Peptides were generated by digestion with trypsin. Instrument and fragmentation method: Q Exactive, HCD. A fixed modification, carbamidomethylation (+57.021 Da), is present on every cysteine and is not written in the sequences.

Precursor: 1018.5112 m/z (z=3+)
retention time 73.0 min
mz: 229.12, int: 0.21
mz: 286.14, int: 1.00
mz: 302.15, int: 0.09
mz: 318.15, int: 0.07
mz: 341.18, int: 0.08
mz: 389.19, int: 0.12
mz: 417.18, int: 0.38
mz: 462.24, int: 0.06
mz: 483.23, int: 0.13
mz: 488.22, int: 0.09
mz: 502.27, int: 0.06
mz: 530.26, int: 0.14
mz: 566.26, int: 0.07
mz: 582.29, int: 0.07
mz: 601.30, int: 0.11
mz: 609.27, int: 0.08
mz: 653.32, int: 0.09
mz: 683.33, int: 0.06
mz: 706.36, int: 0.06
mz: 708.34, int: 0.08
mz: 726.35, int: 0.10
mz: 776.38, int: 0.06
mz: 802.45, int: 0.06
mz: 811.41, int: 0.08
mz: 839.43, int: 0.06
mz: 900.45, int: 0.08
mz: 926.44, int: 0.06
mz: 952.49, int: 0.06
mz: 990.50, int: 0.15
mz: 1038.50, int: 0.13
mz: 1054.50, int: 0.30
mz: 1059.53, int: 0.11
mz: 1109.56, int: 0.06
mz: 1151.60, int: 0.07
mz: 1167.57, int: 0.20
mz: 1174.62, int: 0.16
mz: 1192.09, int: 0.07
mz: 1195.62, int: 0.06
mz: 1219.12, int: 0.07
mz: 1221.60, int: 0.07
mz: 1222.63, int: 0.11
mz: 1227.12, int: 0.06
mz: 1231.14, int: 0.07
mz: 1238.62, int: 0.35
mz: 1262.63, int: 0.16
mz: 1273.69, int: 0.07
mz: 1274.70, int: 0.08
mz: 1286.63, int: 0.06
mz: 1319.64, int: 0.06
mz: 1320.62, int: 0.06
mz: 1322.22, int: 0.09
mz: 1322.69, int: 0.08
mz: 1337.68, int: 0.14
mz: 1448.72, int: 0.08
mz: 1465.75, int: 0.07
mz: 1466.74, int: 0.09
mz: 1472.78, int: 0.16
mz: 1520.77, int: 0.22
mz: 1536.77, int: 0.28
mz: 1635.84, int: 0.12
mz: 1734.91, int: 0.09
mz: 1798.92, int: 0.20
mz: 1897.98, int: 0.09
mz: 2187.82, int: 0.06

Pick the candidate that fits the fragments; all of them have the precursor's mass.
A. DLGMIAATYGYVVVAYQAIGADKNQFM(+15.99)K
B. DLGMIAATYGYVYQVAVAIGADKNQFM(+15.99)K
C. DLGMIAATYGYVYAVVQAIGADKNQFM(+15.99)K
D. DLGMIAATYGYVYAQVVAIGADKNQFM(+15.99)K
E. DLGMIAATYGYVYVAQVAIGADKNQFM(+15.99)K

Chosen: E (DLGMIAATYGYVYVAQVAIGADKNQFM(+15.99)K). Per candidate, the matched b and y ions number 16 for A, 18 for B, 18 for C, 18 for D and 20 for E.

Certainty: very high
Peak identities: 286.14 [b3], 417.18 [b4], 1238.62 [y11], 1054.50 [y9], 1536.77 [y14], 229.12 [b2], 1798.92 [y16], 1167.57 [y10], 1262.63 [y23++], 1174.62 [y11-CH4SO], 1472.78 [y14-CH4SO], 990.50 [y9-CH4SO], 530.26 [b5], 1337.68 [y12], 483.23 [YGYV internal], 1635.84 [y15], 389.19 [a4], 1059.53 [y19++], 601.30 [b6], 1466.74 [y13 13C], 302.15 [LGM internal], 1897.98 [y17], 1734.91 [y16-CH4SO], 811.41 [y6], 1448.72 [y13-NH3], 1465.75 [y13], 1221.60 [y11-NH3], 1273.69 [y12-CH4SO], 926.44 [y7], 683.33 [y5], 502.27 [a5], 1227.12 [y22++], 462.24 [YVAQ internal]